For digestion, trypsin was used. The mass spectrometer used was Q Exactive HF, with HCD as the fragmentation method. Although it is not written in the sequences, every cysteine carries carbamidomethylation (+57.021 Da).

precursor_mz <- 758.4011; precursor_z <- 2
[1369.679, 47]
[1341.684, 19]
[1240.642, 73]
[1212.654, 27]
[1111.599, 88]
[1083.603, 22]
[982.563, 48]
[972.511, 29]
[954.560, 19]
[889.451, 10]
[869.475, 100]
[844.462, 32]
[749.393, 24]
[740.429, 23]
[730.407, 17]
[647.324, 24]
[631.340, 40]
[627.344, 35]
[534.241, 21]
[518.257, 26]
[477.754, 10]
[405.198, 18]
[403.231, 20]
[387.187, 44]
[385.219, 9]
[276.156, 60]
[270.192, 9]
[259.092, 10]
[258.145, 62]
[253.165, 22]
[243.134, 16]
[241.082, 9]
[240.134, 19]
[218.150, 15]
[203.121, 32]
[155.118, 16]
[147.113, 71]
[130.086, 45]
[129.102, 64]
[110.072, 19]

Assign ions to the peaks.
y1 +K = 147.113 | y2 +E = 276.156 | y3 +E = 405.198 | y4 +E = 534.241 | y5 +L = 647.324 | y7 +LE = 889.451 | b2 +IR = 270.192 | b3 +D = 385.219 | b5 +LE = 627.344 | b6 +L = 740.429 | b7 +E = 869.475 | b8 +L = 982.563 | b9 +E = 1111.599 | b10 +E = 1240.642 | b11 +E = 1369.679 | y1-H2O = 129.102 | y1-NH3 = 130.086 | y2-H2O = 258.145 | y3-H2O = 387.187 | b2-NH3 = 253.165 | a8 = 954.560 | a9 = 1083.603 | a10 = 1212.654 | a11 = 1341.684 | precursor-H2O++ = 749.393 | internal EE-H2O = 241.082 | internal LE = 243.134 | internal EE = 259.092

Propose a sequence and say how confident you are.
IRDLELELEEEK
ID confidence: firm, 99%
Alternative assignments: none

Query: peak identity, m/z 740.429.
The ion observed at m/z 740.429 is b6. It represents the first 6 residues (IRDLEL), charge 1+.

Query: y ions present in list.
y1, y2, y3, y4, y5 and y7.

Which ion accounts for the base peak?
m/z 869.475 is identified as b7, representing the first 7 residues (IRDLELE), charge 1+.